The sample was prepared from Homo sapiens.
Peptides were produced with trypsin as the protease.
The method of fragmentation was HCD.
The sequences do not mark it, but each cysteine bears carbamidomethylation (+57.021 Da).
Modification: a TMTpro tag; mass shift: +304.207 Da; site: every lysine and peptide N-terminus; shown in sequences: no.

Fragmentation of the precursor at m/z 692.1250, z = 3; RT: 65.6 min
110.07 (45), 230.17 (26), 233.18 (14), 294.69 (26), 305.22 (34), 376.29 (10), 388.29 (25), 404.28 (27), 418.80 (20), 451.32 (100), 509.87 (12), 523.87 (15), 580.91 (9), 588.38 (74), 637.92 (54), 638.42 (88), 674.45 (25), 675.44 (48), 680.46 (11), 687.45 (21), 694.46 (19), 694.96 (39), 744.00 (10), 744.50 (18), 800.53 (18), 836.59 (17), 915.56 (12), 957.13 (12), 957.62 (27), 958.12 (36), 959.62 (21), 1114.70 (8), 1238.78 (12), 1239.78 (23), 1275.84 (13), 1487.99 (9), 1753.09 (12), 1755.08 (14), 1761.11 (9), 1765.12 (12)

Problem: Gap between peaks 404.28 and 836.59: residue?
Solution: The gap is 432.31, which matches lysine (K) with a TMTpro tag, residue mass 432.30.

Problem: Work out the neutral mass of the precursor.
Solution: 2073.353 Da, calculated as (m/z − 1.00728) × 3.

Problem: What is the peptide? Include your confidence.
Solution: VKPIIDLVHK - firm, 99%

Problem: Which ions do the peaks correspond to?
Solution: 451.32 y1, 588.38 y2, 294.69 y2++, 687.45 y3, 800.53 y4, 915.56 y5, 1238.78 y8, 404.28 b1, 836.59 b2, 418.80 b2++, 523.87 b4++, 637.92 b6++, 694.46 b7++, 744.00 b8++, 376.29 a1, 110.07 Imm-H, 305.22 tag ion, 744.50 b8++ isotope

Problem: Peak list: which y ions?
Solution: y1, y2, y3, y4, y5 and y8.

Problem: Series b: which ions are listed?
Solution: b1, b2, b4, b6, b7 and b8.